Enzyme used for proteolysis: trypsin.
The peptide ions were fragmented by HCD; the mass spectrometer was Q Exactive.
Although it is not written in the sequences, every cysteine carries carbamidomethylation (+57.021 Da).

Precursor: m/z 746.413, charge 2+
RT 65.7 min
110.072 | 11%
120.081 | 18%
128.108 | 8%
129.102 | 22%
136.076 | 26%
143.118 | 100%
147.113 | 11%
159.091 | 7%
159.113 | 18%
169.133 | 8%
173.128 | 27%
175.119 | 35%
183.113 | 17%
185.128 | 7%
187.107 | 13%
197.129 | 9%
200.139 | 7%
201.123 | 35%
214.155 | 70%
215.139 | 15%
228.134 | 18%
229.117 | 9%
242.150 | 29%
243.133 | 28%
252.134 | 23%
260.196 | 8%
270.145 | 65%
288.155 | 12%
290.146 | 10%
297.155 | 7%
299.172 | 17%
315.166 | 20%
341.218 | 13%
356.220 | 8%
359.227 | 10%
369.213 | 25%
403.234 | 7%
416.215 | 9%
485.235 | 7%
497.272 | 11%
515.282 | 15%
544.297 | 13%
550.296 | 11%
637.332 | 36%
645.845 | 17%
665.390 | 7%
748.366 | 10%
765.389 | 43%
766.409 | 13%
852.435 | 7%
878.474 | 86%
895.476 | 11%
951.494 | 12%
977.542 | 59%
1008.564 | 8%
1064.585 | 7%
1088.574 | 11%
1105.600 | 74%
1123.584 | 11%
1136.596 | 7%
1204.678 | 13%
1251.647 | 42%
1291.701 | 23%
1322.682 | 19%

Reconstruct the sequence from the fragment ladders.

The precursor at m/z 746.413 with charge 2+ has a neutral mass of 1490.811 Da.

y fragments, read from the C-terminus, starting with one water and one proton (19.018):
y1 175.119: +156.101 = R
y2 290.146: +115.027 = D
y3 403.234: +113.088 = L/I
y4 550.296: +147.062 = F
y5 637.332: +87.036 = S
y6 765.389: +128.057 = Q
y7 878.474: +113.085 = L/I
y8 977.542: +99.068 = V
y9 1105.600: +128.058 = Q
y10 1204.678: +99.078 = V
y11 1291.701: +87.023 = S
End of the y ladder to MH+: 200.12 = a gap that fits L/I + S, or T + V (order open)

b series (read from the N-terminus; start 1.007, a proton):
b2 201.123: +200.116 = a gap that fits L/I + S, or T + V (order open)
b3 288.155: +87.032 = S
b5 515.282: +227.127 = a gap that fits A + R, or L/I + N, or Q + V (order open)

Together the steps give <200.116>SVQVLQSFLDR, with each open stretch written as its mass. L is written for L/I.

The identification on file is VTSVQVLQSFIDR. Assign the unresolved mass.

200.116 = VT (calculated 200.116)
Whole peptide: calculated 1490.809 Da, measured 1490.811.

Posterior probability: 0.99
Annotated peaks:
F immonium 120.081
int. SV-CO 159.113
a2+ 173.128
y1+ 175.119
b2-H2O+ 183.113
int. SV 187.107
int. VQ-CO 200.139
b2+ 201.123
int. LQ-CO 214.155
int. VQ 228.134
int. ID 229.117
int. LQ 242.150
b3-H2O+ 270.145
b3+ 288.155
y2+ 290.146
int. SVQ-H2O 297.155
int. SVQ 315.166
int. QVL 341.218
b4-H2O+ 369.213
y3+ 403.234
int. TSVQ 416.215
b5-H2O+ 497.272
b5+ 515.282
y9-H2O++ 544.297
y4+ 550.296
y5+ 637.332
y6-NH3+ 748.366
y6+ 765.389
y7+ 878.474
y8+ 977.542
y9-NH3+ 1088.574
y9+ 1105.600
y10+ 1204.678
y11+ 1291.701